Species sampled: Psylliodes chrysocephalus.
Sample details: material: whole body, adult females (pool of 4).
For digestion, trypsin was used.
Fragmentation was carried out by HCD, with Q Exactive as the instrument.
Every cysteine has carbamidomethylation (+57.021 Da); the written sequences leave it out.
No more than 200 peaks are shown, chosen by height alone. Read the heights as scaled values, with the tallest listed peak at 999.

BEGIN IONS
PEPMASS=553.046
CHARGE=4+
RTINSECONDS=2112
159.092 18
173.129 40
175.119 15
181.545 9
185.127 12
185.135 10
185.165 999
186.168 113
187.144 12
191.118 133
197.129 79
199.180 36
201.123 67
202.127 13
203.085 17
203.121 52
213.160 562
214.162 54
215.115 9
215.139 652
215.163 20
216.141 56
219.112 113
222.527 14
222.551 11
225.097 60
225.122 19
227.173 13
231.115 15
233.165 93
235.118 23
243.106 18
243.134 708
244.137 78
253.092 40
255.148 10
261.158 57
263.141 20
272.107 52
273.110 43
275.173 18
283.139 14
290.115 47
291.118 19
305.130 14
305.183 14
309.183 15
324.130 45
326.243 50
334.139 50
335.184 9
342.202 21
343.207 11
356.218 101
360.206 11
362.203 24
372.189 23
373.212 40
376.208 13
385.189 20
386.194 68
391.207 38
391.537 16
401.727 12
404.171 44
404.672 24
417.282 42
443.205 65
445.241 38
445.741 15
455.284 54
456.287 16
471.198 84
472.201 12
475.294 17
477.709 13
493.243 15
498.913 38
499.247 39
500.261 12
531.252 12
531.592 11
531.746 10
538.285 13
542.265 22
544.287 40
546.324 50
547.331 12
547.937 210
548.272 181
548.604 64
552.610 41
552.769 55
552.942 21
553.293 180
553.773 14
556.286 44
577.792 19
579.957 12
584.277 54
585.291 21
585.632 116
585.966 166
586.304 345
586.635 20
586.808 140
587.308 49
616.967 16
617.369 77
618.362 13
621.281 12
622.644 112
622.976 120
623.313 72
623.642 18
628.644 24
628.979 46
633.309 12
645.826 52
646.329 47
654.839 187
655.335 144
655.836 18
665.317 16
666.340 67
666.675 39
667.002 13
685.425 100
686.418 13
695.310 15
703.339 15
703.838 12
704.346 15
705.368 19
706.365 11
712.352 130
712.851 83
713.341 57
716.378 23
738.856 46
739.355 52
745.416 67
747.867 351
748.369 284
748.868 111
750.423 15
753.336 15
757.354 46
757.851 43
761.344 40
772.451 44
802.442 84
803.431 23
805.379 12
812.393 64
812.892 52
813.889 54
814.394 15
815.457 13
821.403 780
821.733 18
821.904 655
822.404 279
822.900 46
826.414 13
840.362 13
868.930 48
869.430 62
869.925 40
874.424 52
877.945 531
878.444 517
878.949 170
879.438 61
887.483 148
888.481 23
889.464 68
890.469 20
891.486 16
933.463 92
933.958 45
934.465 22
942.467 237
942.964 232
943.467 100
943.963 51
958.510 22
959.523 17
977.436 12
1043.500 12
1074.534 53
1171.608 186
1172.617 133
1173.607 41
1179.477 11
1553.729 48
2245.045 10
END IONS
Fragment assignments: a2 = 185.165 | y17^2 = 821.403 | IE internal = 243.134 | y17^2+i = 821.904 | IE-28 internal = 215.139 | b2 = 213.160 | y18^2 = 877.945 | y18^2+i = 878.444 | y16^2 = 747.867 | y13^2 = 586.304 | y16^2+i = 748.369 | y17^2+2i = 822.404 | y19^2 = 942.467 | y19^2+i = 942.964 | y17^3 = 547.937 | y14^2 = 654.839 | y13 = 1171.608 | y17^3+i = 548.272 | y18^2+2i = 878.949 | y18^3+i = 585.966 | y14^2+i = 655.335 | y13^2+i = 586.808 | y13+i = 1172.617 | FA-28 internal = 191.118 | y15^2 = 712.352 | y18^3 = 585.632 | a2+i = 186.168 | FA internal = 219.112 | y16^2+2i = 748.868 | IEI internal = 356.218 | y19^2+2i = 943.467 | IF-28 internal = 233.165 | y19-18^2 = 933.463 | FADH internal = 471.198 | y9 = 802.442 | y15^2+i = 712.851 | IE internal+i = 244.137 | y6 = 617.369 | y10 = 889.464 | y20^3 = 666.340 | y2-17 = 201.123 | y8 = 745.416 | y17^3+2i = 548.604 | y17-18^2 = 812.393 | y18-17^2 = 869.430 | DH-28 internal = 225.097 | IF internal = 261.158 | IE-28 internal+i = 216.141 | b2+i = 214.162 | b4 = 455.284 | y16-17^2 = 739.355 | y14-18^2 = 645.826 | y17-18^2+i = 812.892 | y19^2+3i = 943.963 | y5 = 546.324 | b3 = 326.243 | FAD internal = 334.139 | y13^2+2i = 587.308 | y18-18^2 = 868.930 | y14-18^2+i = 646.329 | y16-18^2 = 738.856 | y17^2+3i = 822.900 | y19^3+i = 628.979 | y19-18^2+i = 933.958 | ADH internal = 324.130 | y4 = 417.282 | DH internal = 253.092 | y8^2 = 373.212 | y18-17^2+i = 869.925 | y16^3+i = 499.247 | y20^3+i = 666.675 | y13^3 = 391.207 | y16^3 = 498.913 | y10^2 = 445.241 | y19^3 = 628.644 | HP internal = 235.118 | y19-18^2+2i = 934.465 | VIE internal = 342.202 | b2+2i = 215.163 | y10+i = 890.469 | IE-18 internal = 225.122 | y13-17^2 = 577.792 | y14^2+2i = 655.836 | y3 = 275.173 | b4+i = 456.287 | y15-18^2 = 703.339 | y15-18^2+2i = 704.346 | y10^2+i = 445.741 | y6^2 = 309.183 | PGQ internal = 283.139 | y2-17+i = 202.127 | FADH internal+i = 472.201 | y5+i = 547.331 | y11-18^2 = 500.261 | y9^2 = 401.727 | y15-18^2+i = 703.838 | VIE internal+i = 343.207
Proposed sequence: LVIEIFADHPGQSGGAAEK[Methyl]GAK (more likely than not); else LVIEIFADHPGQSGGAAE[Methyl]KGAK (less likely)
These differ only in where the modification sits.